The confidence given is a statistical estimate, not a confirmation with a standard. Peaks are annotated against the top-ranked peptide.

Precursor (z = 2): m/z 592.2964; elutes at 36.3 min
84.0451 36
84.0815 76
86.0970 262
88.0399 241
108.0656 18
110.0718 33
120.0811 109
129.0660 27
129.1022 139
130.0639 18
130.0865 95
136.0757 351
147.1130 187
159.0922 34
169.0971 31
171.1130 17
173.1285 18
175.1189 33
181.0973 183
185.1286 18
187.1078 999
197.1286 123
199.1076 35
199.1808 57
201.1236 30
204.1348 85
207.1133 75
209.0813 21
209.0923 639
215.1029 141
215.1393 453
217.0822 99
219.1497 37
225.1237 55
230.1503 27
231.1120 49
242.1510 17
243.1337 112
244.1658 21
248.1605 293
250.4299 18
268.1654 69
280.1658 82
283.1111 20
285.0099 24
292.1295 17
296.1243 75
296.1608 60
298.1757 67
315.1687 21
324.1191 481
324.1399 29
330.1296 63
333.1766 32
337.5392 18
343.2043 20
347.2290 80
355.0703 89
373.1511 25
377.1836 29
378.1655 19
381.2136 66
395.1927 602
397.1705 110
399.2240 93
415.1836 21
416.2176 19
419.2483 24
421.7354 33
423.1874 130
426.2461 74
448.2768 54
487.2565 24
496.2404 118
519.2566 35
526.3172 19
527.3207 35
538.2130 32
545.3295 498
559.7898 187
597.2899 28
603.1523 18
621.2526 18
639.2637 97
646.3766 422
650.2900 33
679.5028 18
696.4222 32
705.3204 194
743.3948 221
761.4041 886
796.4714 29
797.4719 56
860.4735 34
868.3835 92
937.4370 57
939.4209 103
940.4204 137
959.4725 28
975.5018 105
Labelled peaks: y1 +K at 147.1130; y2 +T at 248.1605; y3 +V at 347.2290; y4 +T at 448.2768; y5 +P at 545.3295; y6 +T at 646.3766; y7 +D at 761.4041; y8 +V at 860.4735; y9 +D at 975.5018; b2 +[Gln->pyro-Glu]-QP at 209.0923; b3 +D at 324.1191; b4 +V at 423.1874; b5 +D at 538.2130; b6 +T at 639.2637; y1-H2O at 129.1022; y1-NH3 at 130.0865; y2-H2O at 230.1503; y5-H2O at 527.3207; y7-H2O at 743.3948; y8-H2O 2+ at 421.7354; b6-H2O at 621.2526; a1 at 84.0451; a2 at 181.0973; a3 at 296.1243; a4 at 395.1927; internal-TP-CO at 171.1130; internal-TV-CO at 173.1285; internal-DV-CO at 187.1078; internal-TP at 199.1076; internal-TV at 201.1236; internal-DV at 215.1029; internal-DT at 217.0822; internal-PTV-H2O at 280.1658; internal-PTV at 298.1757; internal-DVD at 330.1296; internal-TPTV at 399.2240; internal-DTPT at 415.1836; Imm-K-NH3 at 84.0815; Imm-D at 88.0399
Candidate sequences:
1. [Gln->pyro-Glu]-QPDVDTPTVTK [99%]
Mass error: +1.2 ppm
Intensity explained: 65%
Source protein: Cation or drug efflux system protein (slr0794, Q55935)
Location: 296-306
Stretches of unproven order: Q1-P2
Likely also present: EIAYGEWEGK [z=2] - y2 at 204.1348; b2 at 243.1337; y3 at 333.1766; y4 at 519.2566; y6 at 705.3204; y7 at 868.3835; y8 at 939.4209

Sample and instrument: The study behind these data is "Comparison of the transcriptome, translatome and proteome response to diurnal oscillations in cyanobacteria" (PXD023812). The sample was taken from Synechocystis sp. PCC 6803 substr. GT-I. Recorded for this sample: strain: PCC 6803 substrain GT-I; material: cells; medium: BG-11; setting: turbidostat photobioreactor, artificial day-night light regime, 7% CO2. Cleavage enzyme: trypsin. Instrument: Q Exactive HF, HCD.